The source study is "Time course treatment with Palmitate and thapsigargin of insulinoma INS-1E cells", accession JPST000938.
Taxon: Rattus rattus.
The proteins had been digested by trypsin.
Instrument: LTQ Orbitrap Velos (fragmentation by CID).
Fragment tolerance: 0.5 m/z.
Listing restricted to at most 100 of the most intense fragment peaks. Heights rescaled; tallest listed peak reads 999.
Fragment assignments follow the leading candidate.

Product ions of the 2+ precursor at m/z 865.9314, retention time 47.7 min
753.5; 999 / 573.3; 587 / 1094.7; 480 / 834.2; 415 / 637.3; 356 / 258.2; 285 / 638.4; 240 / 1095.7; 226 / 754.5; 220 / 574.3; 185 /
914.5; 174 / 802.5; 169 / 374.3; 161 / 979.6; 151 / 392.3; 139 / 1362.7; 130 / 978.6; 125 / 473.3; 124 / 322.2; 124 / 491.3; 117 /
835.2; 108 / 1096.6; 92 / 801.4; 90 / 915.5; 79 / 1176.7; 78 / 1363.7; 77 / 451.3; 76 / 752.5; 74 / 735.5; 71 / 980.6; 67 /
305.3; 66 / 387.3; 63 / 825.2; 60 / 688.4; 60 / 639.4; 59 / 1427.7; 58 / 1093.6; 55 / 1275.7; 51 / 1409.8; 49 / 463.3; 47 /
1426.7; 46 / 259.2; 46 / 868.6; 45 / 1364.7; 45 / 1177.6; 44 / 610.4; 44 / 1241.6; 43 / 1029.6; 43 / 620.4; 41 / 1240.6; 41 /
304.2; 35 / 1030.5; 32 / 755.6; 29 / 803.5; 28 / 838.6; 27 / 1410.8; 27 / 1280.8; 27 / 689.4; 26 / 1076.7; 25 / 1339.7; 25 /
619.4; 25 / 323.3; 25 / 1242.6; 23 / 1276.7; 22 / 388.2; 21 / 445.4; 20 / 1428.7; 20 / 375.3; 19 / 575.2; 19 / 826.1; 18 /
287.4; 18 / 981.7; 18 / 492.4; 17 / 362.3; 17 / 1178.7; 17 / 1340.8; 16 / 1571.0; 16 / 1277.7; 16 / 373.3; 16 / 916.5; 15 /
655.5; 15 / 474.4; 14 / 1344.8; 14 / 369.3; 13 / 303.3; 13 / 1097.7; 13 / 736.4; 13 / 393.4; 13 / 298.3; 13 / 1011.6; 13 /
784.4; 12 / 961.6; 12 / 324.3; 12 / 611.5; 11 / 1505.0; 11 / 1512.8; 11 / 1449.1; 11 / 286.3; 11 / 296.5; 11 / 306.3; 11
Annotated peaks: y2 322.2, y3 451.3, y5 637.3, y6 752.5, y8 978.6, y9 1093.6, y10 1240.6, y11 1339.7, b1 392.3, b2 491.3, b4 753.5, b6 979.6, b7 1094.7, b9 1280.8, b10 1409.8, y2-18 304.2, b2-18 473.3, b3-18 620.4, b4-18 735.5, b7-18 1076.7, a2 463.3, a3 610.4, a5 838.6, b1 iso1 393.4, b2-18 iso1 474.4, b2 iso1 492.4, b4-18 iso1 736.4, b4 iso1 754.5, b6 iso1 980.6, b7 iso1 1095.7, y11 iso1 1340.8, b10 iso1 1410.8
Best candidate: [iTRAQ8plex]-SVFDILDGEEM[Oxidation]R [99%]
PTMs: an iTRAQ 8-plex tag on the N-terminus and oxidation on M11
Precursor error: -1.0 ppm
Matched intensity: 48%